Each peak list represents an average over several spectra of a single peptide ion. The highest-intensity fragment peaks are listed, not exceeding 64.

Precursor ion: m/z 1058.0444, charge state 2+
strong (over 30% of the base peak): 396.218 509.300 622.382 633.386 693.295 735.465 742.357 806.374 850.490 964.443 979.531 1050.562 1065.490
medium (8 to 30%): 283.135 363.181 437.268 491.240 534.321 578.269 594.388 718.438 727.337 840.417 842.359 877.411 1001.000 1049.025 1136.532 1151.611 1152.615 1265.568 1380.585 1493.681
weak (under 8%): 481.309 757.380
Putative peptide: NPAILLLDEATSALDSQSEK [0.99]
Mods: none; Formula: C90H151N23O35; Share of listed intensity explained: 84%; Cleavages seen: 16 of 19; Order not shown by the fragments: P2-A3, S18-K20
Interpreted peaks:
b3+: 283.135
y3+: 363.181
b4+: 396.218
a5+: 481.309
y4+: 491.240
b5+: 509.300
y5+: 578.269
a6+: 594.388
b6+: 622.382
y6+: 693.295
b7-NH3+: 718.438
b7+: 735.465
y7+: 806.374
b8+: 850.490
y8+: 877.411
y9+: 964.443
b9+: 979.531
y19++: 1001.000
precursor-H2O++: 1049.025
b10+: 1050.562
y10+: 1065.490
y11+: 1136.532
b11+: 1151.611
b11+ iso1: 1152.615
y12+: 1265.568
y13+: 1380.585
y14+: 1493.681

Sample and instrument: Organism(s): Zea mays. Spectra were acquired by CID fragmentation.